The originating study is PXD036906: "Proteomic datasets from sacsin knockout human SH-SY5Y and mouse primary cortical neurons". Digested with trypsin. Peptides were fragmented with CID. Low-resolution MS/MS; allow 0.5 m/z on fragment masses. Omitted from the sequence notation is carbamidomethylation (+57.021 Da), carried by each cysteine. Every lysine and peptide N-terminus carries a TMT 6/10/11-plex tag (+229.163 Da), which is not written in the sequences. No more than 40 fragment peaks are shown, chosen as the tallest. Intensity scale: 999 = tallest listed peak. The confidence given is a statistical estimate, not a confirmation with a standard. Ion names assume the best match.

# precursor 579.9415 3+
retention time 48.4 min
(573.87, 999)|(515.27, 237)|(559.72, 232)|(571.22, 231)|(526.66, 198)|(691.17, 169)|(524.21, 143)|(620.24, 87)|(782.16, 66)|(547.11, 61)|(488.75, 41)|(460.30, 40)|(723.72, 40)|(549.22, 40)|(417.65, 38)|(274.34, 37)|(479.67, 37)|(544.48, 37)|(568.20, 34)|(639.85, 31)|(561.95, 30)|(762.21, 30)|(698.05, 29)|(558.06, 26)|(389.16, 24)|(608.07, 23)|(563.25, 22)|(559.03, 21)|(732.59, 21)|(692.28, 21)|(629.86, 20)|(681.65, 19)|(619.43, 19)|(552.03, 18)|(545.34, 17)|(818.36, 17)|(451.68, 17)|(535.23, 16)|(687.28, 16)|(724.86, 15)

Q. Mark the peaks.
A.
- y2+, 274.34
- y3+, 389.16
- y4+, 460.30
- b7++, 488.75
- b8-H2O++, 515.27
- b8++, 524.21
- y10++, 526.66
- b9++, 559.72
- y11++, 561.95
- precursor-H2O+++, 573.87
- y5+, 620.24
- b10++, 639.85
- y6+, 691.17
- y6+ isotope, 692.28
- y7+, 762.21

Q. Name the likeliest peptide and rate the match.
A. EQEAMGTAACADVR
Certainty: very strong

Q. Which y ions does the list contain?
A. y2, y3, y4, y5, y6, y7, y10 and y11.

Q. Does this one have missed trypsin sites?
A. None.

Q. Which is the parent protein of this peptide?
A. Vacuolar protein sorting-associated protein 52 homolog (Vps52, Q8C754), residues 211 to 224.